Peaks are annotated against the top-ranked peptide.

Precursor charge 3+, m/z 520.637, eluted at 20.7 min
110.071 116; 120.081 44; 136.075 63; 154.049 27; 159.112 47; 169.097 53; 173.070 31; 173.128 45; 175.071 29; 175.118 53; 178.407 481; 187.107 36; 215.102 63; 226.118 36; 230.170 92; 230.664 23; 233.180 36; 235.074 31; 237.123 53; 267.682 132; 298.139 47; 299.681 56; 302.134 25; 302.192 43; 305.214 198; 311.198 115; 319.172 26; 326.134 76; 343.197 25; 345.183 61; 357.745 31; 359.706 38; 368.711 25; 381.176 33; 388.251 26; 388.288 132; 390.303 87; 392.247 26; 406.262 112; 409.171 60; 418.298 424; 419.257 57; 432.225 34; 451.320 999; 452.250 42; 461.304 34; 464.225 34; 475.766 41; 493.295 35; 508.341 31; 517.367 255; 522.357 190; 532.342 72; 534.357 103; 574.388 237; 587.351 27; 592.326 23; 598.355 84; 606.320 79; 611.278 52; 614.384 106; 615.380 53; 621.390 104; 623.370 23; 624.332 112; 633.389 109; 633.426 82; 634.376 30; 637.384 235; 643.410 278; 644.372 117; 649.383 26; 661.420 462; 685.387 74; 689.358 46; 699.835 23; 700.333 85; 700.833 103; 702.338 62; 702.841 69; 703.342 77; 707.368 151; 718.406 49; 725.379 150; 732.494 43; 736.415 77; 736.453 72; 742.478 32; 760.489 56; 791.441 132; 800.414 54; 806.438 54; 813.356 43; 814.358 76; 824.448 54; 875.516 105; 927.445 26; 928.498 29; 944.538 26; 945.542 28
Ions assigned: 267.68 = y2-CH4SO(2+); 299.68 = y2(2+); 302.13 = SVD internal; 305.21 = tag ion; 311.20 = y3-CH4SO(2+); 343.20 = y3(2+); 390.30 = a1; 418.30 = b1; 451.32 = y1; 517.37 = b2; 534.36 = y2-CH4SO; 574.39 = b3; 598.36 = y2; 621.39 = y3-CH4SO; 633.43 = a4; 643.41 = b4-H2O; 661.42 = b4; 685.39 = y3; 732.49 = a5; 736.42 = y4-CH4SO; 742.48 = b5-H2O; 760.49 = b5; 800.41 = y4; 875.52 = b6; 944.54 = b7-H2O; 945.54 = b7-H2O+i
Candidates, best first: {"[+304.2071]-LVGSVDSM[+15.9949]K[+304.2071]": "99%"}
Modified residues: a TMTpro tag on the N-terminus, oxidation on M8 and a TMTpro tag on K9 | Elemental formula: C55[13C]14H120N12[15N]4O21S | Monoisotopic mass: 1558.8886 Da | Share of listed intensity explained: 46% | Bonds covered: 8 of 8 | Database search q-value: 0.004 | Residues whose order the peaks leave open: none

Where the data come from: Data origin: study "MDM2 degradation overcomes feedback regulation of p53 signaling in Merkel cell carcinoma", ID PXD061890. Organism: Homo sapiens. Protein cleavage by trypsin. The fragmentation method was HCD, and the measurements were made on Orbitrap Fusion Lumos.